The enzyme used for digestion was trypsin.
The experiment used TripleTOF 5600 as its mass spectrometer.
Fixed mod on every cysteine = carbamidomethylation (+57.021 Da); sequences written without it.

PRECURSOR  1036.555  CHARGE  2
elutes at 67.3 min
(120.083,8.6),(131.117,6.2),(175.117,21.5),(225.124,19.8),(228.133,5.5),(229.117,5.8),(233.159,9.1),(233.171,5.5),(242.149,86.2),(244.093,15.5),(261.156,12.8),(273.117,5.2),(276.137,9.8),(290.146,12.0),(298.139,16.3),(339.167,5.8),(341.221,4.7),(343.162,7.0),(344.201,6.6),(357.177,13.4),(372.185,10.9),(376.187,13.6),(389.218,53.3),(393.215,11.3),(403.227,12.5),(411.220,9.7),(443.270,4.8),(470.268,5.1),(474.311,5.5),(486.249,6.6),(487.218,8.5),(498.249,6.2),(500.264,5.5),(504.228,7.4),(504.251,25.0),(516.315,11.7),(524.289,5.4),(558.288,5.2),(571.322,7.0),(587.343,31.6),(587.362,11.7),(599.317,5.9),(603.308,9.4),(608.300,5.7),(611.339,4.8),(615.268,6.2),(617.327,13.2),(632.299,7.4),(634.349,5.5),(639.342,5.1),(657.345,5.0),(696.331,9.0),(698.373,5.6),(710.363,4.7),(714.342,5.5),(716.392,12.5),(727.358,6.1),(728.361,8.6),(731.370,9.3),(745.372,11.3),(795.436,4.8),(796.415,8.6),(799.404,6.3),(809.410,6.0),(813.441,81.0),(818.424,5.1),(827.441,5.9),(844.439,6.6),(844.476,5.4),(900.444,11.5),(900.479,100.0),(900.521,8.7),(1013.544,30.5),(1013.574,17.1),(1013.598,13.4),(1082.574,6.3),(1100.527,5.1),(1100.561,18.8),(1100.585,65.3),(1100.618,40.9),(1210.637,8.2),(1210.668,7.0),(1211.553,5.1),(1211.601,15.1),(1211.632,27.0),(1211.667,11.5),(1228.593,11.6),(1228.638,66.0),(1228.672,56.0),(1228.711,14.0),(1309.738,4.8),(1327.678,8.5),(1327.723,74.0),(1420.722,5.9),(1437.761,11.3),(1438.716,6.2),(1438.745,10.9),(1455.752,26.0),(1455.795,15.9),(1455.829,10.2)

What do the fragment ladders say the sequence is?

Precursor (2+) at m/z 1036.555: neutral mass 2071.095 Da.

y series | from C-terminus | start H2O + H+ (19.018):
y1 175.117: +156.099 = R
y2 290.146: +115.029 = D
y3 403.227: +113.081 = L/I
y4 516.315: +113.088 = L/I
y5 587.343: +71.028 = A
y6 716.392: +129.049 = E
y7 813.441: +97.049 = P
y8 900.479: +87.038 = S
y9 1013.574: +113.095 = L/I
y(n) 1327.723: +314.149 = tentatively Q + W, order unknown
y(n) 1455.795: +128.072 = Q
Last y ion to whole peptide (MH+): 616.31 = an unassigned stretch

b ions: N-terminus first, starting mass one proton (1.007):
b2 242.149: +241.142 = tentatively L/I + Q, order unknown
b3 389.218: +147.069 = F
b5 617.327: +228.109 = tentatively D + L/I, or E + V, or M + P, order unknown

From these steps alone: [gap 241.142]F[gap 228.109]Q[gap 314.149]LSPEALLDR. L is written for L/I.

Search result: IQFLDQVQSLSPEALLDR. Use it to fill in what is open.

IQ weighs 241.143, for the gap of 241.142.
LD weighs 228.111, for the gap of 228.109.
VQS weighs 314.159, for the gap of 314.149.
Calculated mass 2071.095 Da; observed 2071.095 Da.

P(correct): 98%
Peaks accounted for: 175.117 [y(1)], 290.146 [y(2)], 403.227 [y(3)], 516.315 [y(4)], 587.343 [y(5)], 716.392 [y(6)], 813.441 [y(7)], 900.479 [y(8)], 1013.574 [y(9)], 1100.585 [y(10)], 1228.638 [y(11)], 1327.723 [y(12)], 1455.795 [y(13)], 242.149 [b(2)], 389.218 [b(3)], 617.327 [b(5)], 273.117 [y(2)-NH3], 698.373 [y(6)-H2O], 795.436 [y(7)-H2O], 796.415 [y(7)-NH3], 1082.574 [y(10)-H2O], 1210.637 [y(11)-H2O], 1211.632 [y(11)-NH3], 1437.761 [y(13)-H2O], 1438.745 [y(13)-NH3], 225.124 [b(2)-NH3], 372.185 [b(3)-NH3], 599.317 [b(5)-H2O], 728.361 [b(6)-NH3], 827.441 [b(7)-NH3], 228.133 [internal QV], 229.117 [internal LD], 244.093 [internal DQ], 298.139 [internal PEA], 343.162 [internal DQV], 357.177 [internal LDQ], 376.187 [internal FLD], 411.220 [internal PEAL], 120.083 [F immonium]